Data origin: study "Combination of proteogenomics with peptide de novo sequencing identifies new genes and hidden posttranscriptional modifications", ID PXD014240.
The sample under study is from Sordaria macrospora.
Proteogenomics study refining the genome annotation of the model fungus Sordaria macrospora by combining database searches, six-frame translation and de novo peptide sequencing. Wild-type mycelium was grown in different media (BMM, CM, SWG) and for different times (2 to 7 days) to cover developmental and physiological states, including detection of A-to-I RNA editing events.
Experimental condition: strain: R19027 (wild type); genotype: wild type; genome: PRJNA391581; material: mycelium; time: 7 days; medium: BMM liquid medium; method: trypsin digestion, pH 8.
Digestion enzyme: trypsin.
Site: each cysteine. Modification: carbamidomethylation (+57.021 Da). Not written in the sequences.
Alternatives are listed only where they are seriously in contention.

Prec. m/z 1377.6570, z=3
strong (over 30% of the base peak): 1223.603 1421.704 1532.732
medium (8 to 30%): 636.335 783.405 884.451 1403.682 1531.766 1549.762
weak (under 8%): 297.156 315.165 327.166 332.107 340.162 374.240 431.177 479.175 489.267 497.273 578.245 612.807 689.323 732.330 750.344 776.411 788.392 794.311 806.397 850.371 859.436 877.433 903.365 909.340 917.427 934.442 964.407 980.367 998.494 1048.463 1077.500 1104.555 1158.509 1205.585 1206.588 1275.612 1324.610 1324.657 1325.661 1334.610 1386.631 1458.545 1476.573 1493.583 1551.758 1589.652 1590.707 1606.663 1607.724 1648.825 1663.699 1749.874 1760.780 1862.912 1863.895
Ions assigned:
* 374.240 = y3
* 489.267 = y4
* 636.335 = y5
* 783.405 = y6
* 884.451 = y7
* 998.494 = y8
* 1223.603 = y10
* 1324.657 = y11
* 1421.704 = y12
* 1549.762 = y13
* 1648.825 = y14
* 1749.874 = y15
* 431.177 = b4
* 578.245 = b5
* 794.311 = b7
* 909.340 = b8
* 1493.583 = b14
* 1606.663 = b15
* 1663.699 = b16
* 1205.585 = y10-H2O
* 1206.588 = y10-NH3
* 1403.682 = y12-H2O
* 1531.766 = y13-H2O
* 1532.732 = y13-NH3
* 1476.573 = b14-NH3
* 1589.652 = b15-NH3
* 297.156 = int(SIN-H2O)
* 315.165 = int(SIN)
* 327.166 = int(QPT)
* 332.107 = int(SDE)
* 340.162 = int(PQN)
* 479.175 = int(SDEF)
Peptide: VSDEFTDDANNDGLLGLGFSSINTVQPTPQNTFFDNIK, near certain
Modifications: none
Molecular formula: C181H272N46O65
Calculated monoisotopic mass: 4129.9393 Da
Precursor mass error: +2.4 ppm
Share of listed intensity explained: 81%
Backbone bonds with an ion: 19 of 37
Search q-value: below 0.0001
Source protein: Peptidase A1 domain-containing protein (SMACR_00270, A0A8S9A7C2)
Residues the ladder does not order: V1-E4, T6-D7, A9-L14, L17-N23, P29-Q30, N36-K38